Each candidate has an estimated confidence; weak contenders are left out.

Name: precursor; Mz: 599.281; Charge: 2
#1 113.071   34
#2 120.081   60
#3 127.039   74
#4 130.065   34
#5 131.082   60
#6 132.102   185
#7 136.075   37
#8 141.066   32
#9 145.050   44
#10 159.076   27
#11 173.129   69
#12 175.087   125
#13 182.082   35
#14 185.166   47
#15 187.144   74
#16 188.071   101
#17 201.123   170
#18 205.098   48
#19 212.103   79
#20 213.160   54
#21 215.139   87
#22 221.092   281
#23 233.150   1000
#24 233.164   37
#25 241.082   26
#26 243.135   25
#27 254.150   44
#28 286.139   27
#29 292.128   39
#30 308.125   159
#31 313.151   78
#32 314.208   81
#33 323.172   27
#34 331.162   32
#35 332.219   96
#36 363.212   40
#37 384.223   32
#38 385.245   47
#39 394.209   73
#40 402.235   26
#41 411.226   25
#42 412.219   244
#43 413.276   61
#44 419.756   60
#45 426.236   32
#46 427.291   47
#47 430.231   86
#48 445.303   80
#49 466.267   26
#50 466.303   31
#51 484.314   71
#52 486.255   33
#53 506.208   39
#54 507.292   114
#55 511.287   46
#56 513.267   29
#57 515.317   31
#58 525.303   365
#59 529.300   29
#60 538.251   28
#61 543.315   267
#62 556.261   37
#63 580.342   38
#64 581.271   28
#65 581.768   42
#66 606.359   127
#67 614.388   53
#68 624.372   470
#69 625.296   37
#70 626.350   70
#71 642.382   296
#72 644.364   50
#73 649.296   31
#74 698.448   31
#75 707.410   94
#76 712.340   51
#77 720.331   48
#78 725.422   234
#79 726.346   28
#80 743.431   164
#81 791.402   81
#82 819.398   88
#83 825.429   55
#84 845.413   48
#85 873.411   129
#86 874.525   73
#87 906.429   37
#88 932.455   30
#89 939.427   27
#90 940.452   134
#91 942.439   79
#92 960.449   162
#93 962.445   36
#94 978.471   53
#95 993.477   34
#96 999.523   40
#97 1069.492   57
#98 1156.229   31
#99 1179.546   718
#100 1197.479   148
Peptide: RESFEAVSSW - good, 90%
Mods: none; Chemical formula: C53H76N14O18; Calculated monoisotopic mass: 1196.5462 Da; Cleavages seen: 5 of 9; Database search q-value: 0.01; Residues the ladder does not order: R1-E5
Explained peaks: Imm-F at 120.081, y1 at 205.098, y2 at 292.128, b5 at 649.296, b6 at 720.331, a7 at 791.402, b7 at 819.398, b8 at 906.429, b9 at 993.477

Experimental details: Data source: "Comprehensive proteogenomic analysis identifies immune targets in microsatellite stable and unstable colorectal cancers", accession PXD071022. The sample under study is from Homo sapiens. Recorded for this sample: material: primary tumor tissue (colon); clinical group: colorectal signet ring cell carcinoma; extract: HLA class I peptides (W6/32 immunoprecipitation). The peptides under study were measured in the absence of a protease digestion step. The instrument in this experiment was Orbitrap Ascend.